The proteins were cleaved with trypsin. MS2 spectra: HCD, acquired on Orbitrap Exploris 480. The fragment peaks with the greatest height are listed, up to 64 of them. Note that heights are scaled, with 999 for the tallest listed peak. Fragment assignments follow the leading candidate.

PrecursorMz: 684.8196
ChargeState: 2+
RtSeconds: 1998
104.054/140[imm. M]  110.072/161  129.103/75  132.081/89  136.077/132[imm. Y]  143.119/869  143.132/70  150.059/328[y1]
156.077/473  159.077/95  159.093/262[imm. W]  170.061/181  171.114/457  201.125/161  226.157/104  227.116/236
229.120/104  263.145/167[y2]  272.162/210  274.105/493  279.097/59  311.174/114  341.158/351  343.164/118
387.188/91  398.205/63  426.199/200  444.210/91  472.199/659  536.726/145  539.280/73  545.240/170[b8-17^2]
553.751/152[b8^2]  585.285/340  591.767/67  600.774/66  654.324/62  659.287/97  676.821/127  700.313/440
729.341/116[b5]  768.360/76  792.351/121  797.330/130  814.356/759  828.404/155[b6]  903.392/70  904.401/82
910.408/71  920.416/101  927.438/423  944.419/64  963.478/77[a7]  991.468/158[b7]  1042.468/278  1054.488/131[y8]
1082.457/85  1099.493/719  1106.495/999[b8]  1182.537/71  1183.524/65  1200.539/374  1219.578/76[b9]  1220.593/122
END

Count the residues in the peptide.
10 amino acid residues.

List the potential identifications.
WQEREVYDLM
Probability correct: 99%